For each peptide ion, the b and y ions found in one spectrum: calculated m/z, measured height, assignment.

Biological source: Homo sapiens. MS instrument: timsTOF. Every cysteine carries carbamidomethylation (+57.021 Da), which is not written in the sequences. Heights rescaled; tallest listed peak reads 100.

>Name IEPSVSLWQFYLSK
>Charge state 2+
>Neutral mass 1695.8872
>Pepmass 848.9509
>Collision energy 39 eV
|MZ|RelativeIntensity|label|
|:-:|:-:|:-:|
|243.134|82|b2|
|340.187|38|b3|
|347.229|50|y3|
|427.219|90|b4|
|510.292|83|y4|
|613.319|38|b6|
|657.361|100|y5|
|726.403|72|b7|
|785.419|81|y6|
|971.499|95|y7|
|1084.583|64|y8|
|1171.615|57|y9|
|1270.683|68|y10|
|1357.715|35|y11|
|1454.768|50|y12|

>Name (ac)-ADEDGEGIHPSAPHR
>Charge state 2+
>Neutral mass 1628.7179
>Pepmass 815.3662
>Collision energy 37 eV
|MZ|RelativeIntensity|label|
|:-:|:-:|:-:|
|409.231|44|y3|
|473.151|91|b4|
|659.216|50|b6|
|664.353|50|y6|
|716.237|79|b7|
|801.411|80|y7|
|966.380|100|b9|
|971.517|47|y9|
|1157.581|35|y11|
|1272.608|42|y12|

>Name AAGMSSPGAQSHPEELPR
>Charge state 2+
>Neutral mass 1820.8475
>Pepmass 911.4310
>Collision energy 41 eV
|MZ|RelativeIntensity|label|
|:-:|:-:|:-:|
|385.256|100|y3|
|505.208|44|b6|
|514.298|29|y4|
|730.319|45|b9|
|740.394|27|y6|
|877.453|44|y7|
|1092.543|41|y9|
|1317.655|37|y12|

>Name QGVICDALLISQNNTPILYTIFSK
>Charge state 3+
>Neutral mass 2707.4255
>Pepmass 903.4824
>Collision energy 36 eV
|MZ|RelativeIntensity|label|
|:-:|:-:|:-:|
|234.145|100|y2|
|285.156|71|b3|
|381.213|65|y3|
|398.240|39|b4|
|541.318|44|y9 2+|
|558.270|72|b5|
|595.345|55|y5|
|673.297|42|b6|
|744.334|89|b7|
|758.408|63|y6|
|813.430|46|y14 2+|
|857.419|78|b8|
|869.972|63|y15 2+|
|871.492|52|y7|
|926.514|22|y16 2+|
|970.503|41|b9|
|984.576|42|y8|
|1081.629|67|y9|
|1083.587|45|b10|
|1156.104|78|y20 2+|
|1170.619|46|b11|
|1182.677|46|y10|
|1296.720|60|y11|
|1298.677|34|b12|
|1410.763|49|y12|
|1412.720|39|b13|
|1625.853|38|y14|

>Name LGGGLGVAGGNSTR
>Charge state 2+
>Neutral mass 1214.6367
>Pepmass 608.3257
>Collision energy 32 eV
|MZ|RelativeIntensity|label|
|:-:|:-:|:-:|
|228.134|24|b3|
|285.156|14|b4|
|398.240|22|b5|
|455.261|9|b6|
|477.242|19|y4|
|534.263|29|y5|
|554.330|38|b7|
|591.284|34|y6|
|625.367|34|b8|
|662.322|100|y7|
|739.410|11|b10|
|761.390|50|y8|
|818.411|71|y9|
|853.453|10|b11|
|931.496|18|y10|
|988.517|14|y11|
|1045.538|20|y12|
|1102.560|14|y13|

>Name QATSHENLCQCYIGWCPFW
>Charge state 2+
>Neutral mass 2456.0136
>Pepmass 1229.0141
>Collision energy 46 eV
|MZ|RelativeIntensity|label|
|:-:|:-:|:-:|
|449.218|50|y3|
|609.249|50|y4|
|795.328|81|y5|
|852.350|100|y6|
|881.411|64|b8|
|1605.678|62|b13|

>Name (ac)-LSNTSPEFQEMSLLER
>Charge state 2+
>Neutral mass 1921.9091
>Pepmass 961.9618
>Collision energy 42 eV
|MZ|RelativeIntensity|label|
|:-:|:-:|:-:|
|304.162|47|y2|
|357.177|51|b3|
|417.246|33|y3|
|458.225|46|b4|
|530.330|32|y4|
|545.257|47|b5|
|617.362|26|y5|
|748.402|100|y6|
|771.352|42|b7|
|877.445|40|y7|
|918.420|55|b8|
|1005.503|37|y8|
|1046.479|31|b9|
|1152.572|51|y9|
|1281.614|31|y10|
|1378.667|56|y11|
|1465.699|47|y12|

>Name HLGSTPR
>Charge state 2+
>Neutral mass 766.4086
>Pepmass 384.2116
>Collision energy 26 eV
|MZ|RelativeIntensity|label|
|:-:|:-:|:-:|
|251.150|100|b2|
|373.219|79|y3|
|395.204|49|b4|
|517.273|70|y5|
|593.304|23|b6|
|630.357|34|y6|

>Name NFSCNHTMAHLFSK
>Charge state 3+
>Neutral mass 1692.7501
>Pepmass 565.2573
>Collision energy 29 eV
|MZ|RelativeIntensity|label|
|:-:|:-:|:-:|
|234.145|83|y2|
|467.744|100|y8 2+|
|494.297|50|y4|
|536.274|100|y9 2+|
|631.356|47|y5|
|657.279|59|b11 2+|
|673.311|61|y11 2+|
|702.393|28|y6|
|716.827|80|y12 2+|
|790.361|47|y13 2+|
|833.434|27|y7|
|934.482|55|y8|

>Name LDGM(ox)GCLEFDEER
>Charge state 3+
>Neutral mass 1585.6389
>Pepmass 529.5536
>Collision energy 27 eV
|MZ|RelativeIntensity|label|
|:-:|:-:|:-:|
|304.162|56|y2|
|433.204|100|y3|
|549.232|76|y8 2+|
|651.260|76|y10 2+|
|679.771|81|y11 2+|

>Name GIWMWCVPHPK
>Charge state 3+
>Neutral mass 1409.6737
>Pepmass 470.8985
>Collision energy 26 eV
|MZ|RelativeIntensity|label|
|:-:|:-:|:-:|
|381.224|72|y3|
|478.277|50|y4|
|488.233|100|b4|
|527.752|98|y8 2+|
|577.346|100|y5|
|737.376|98|y6|
|1054.496|46|y8|

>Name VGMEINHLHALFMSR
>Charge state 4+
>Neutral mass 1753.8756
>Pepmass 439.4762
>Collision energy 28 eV
|MZ|RelativeIntensity|label|
|:-:|:-:|:-:|
|393.191|33|y3|
|431.224|100|y7 2+|
|540.260|70|y4|
|556.295|78|y9 2+|
|613.317|85|y10 2+|
|653.344|42|y5|
|724.381|44|y6|
|734.380|62|y12 2+|
|861.440|33|y7|
|974.524|98|y8|
|1111.583|40|y9|

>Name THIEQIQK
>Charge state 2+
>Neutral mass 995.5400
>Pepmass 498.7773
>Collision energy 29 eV
|MZ|RelativeIntensity|label|
|:-:|:-:|:-:|
|239.114|59|b2|
|275.171|21|y2|
|352.198|28|b3|
|388.255|18|y3|
|481.241|60|b4|
|516.314|22|y4|
|609.299|73|b5|
|645.357|55|y5|
|722.383|37|b6|
|758.441|100|y6|
|850.442|6|b7|
|895.500|16|y7|

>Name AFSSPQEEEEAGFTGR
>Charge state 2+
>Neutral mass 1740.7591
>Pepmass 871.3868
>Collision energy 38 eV
|MZ|RelativeIntensity|label|
|:-:|:-:|:-:|
|219.113|34|b2|
|306.145|63|b3|
|333.188|19|y3|
|393.177|100|b4|
|490.230|20|b5|
|537.278|30|y5|
|608.315|64|y6|
|618.288|30|b6|
|737.358|25|y7|
|747.331|45|b7|
|866.400|28|y8|
|876.373|73|b8|
|995.443|34|y9|
|1005.416|22|b9|
|1124.485|24|y10|
|1205.496|69|b11|
|1252.544|24|y11|
|1262.517|20|b12|
|1349.597|22|y12|
|1510.633|18|b14|